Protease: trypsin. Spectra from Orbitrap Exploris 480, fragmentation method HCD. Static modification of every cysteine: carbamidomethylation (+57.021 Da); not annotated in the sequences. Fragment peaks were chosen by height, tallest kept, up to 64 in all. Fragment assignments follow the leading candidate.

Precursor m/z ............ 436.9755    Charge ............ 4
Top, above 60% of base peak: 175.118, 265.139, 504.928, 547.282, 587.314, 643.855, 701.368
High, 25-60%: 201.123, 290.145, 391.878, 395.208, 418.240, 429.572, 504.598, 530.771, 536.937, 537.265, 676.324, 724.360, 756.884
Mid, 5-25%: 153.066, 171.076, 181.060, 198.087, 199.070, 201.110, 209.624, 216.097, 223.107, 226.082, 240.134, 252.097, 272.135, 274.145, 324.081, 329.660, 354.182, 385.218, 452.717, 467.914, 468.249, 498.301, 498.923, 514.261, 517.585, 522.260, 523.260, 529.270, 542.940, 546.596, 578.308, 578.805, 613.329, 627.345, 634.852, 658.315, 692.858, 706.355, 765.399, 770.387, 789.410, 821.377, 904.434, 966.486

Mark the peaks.
175.12  y1
198.09  b2-H2O
199.07  b2-NH3
201.11  y3-NH3(2+)
209.62  y3(2+)
216.10  b2
265.14  y4-H2O(2+)
272.14  y2-H2O
274.15  y4(2+)
290.15  y2
329.66  y5-H2O(2+)
354.18  y8(3+)
385.22  internal-LRD
391.88  y9(3+)
395.21  y6(2+)
418.24  y3
429.57  y10(3+)
452.72  y7(2+)
467.91  y11(3+)
468.25  y11(3+) 13C
498.30  internal-DLLR
514.26  internal-RDLE
522.26  y8-NH3(2+)
529.27  y4-H2O
530.77  y8(2+)
547.28  y4
578.31  y9-H2O(2+)
578.81  y9-NH3(2+)
587.31  y9(2+)
634.85  y10-H2O(2+)
643.86  y10(2+)
658.32  y5-H2O
676.32  y5
692.86  y11-NH3(2+)
701.37  y11(2+)
756.88  y12-NH3(2+)
765.40  y12(2+)
789.41  y6
904.43  y7

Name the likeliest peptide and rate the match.
* TNQDLLRDLEEKDR | 0.99